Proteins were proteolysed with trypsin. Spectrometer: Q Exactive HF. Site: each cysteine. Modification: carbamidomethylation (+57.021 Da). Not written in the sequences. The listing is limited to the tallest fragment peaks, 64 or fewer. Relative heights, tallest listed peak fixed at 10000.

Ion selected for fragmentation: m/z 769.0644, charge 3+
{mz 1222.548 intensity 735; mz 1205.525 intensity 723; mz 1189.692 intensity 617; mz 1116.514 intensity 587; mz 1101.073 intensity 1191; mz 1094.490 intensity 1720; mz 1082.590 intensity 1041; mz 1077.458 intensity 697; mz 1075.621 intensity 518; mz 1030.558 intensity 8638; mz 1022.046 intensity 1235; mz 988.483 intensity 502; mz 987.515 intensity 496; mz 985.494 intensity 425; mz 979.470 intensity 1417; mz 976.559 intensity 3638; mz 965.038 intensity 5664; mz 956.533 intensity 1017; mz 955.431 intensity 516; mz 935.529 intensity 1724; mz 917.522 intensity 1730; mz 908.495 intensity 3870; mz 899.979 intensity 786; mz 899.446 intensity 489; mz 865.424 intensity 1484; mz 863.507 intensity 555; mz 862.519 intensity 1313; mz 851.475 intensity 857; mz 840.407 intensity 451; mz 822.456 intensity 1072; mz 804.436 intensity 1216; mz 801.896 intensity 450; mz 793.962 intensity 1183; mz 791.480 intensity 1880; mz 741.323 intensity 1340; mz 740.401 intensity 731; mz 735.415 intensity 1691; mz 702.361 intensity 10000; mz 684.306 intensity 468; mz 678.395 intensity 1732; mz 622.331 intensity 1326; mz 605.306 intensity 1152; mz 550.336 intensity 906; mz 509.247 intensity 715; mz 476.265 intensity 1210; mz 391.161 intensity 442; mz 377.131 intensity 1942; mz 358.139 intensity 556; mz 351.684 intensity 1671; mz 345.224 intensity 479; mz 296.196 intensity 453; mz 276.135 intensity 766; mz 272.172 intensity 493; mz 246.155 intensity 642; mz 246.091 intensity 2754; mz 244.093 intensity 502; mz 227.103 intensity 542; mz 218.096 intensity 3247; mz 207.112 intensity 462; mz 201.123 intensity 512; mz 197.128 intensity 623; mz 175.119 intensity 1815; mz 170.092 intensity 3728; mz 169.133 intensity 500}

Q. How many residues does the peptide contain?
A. Peptide length = 19 residues.

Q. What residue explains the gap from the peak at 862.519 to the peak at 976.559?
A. Difference 114.040, in line with asparagine (N) (residue mass 114.043).

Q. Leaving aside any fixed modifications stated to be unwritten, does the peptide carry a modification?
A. No, none.

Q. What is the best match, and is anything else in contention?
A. NMMLNDRIQNVNALQYVLR, probability 0.90

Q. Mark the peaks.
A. y17 2+ at 1030.558 | y16 2+ at 965.038 | y15 2+ at 908.495 | y8 at 976.559 | a2 at 218.096 | b2 at 246.091 | b3 at 377.131 | y6 at 791.480 | y1 at 175.119 | y5 at 678.395 | y7 at 862.519 | y17-NH3 2+ at 1022.046 | y13 2+ at 793.962 | y16-NH3 2+ at 956.533 | y4 at 550.336 | y14 2+ at 851.475 | y15-NH3 2+ at 899.979 | y9 at 1075.621

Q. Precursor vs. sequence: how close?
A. theoretical_mz=769.0683; error=-5.1 ppm.

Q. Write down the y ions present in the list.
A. y1, y4, y5, y6, y7, y8, y9, y13, y14, y15, y16 and y17.

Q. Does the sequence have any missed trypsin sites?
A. The count is 1, after R7.

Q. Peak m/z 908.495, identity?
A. The signal at m/z 908.495 corresponds to y15 2+, namely the last 15 residues (NDRIQNVNALQYVLR), charge 2+.